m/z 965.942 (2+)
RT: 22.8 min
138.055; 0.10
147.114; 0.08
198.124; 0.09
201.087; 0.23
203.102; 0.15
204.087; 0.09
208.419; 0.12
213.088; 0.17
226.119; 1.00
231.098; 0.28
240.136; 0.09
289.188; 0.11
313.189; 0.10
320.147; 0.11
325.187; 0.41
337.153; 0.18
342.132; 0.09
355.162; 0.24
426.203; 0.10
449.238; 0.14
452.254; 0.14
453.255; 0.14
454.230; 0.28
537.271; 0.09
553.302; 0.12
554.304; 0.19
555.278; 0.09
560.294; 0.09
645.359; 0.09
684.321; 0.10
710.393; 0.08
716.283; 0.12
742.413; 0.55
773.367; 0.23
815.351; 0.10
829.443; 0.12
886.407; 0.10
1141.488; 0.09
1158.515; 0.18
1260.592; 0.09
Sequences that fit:
#1 DDQKNDVAGSQPQVETEA, 90%
Modifications: none; Elemental formula: C77H123N23O35; Cleavages seen: 5 of 17; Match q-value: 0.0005; Source protein: peptidylprolyl isomerase (FKBP4, A0ABI7Z7C6); Position in protein: 442-459; Taxon: Felis catus; Measured neutral mass: 1929.869 Da
Assigned peaks:
- 201.087: y2-H2O
- 320.147: y3
- 716.283: b6
- 773.367: y7
- 815.351: b7
- 886.407: b8
- 1141.488: b11-NH3
- 1158.515: b11
Probable co-eluting peptide: VTDPQEAEC(cam)ASPPVSNTK (2+), giving y1 147.114, y4 449.238, y6 645.359, y7 742.413, y8 829.443, y12 1260.592

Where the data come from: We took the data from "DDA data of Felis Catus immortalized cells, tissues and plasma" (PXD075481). Organism of origin: Felis catus. Recorded for this sample: material: brain tissue; health: healthy. Digestion: trypsin. Precursors were fragmented using HCD; instrument: Q Exactive HF.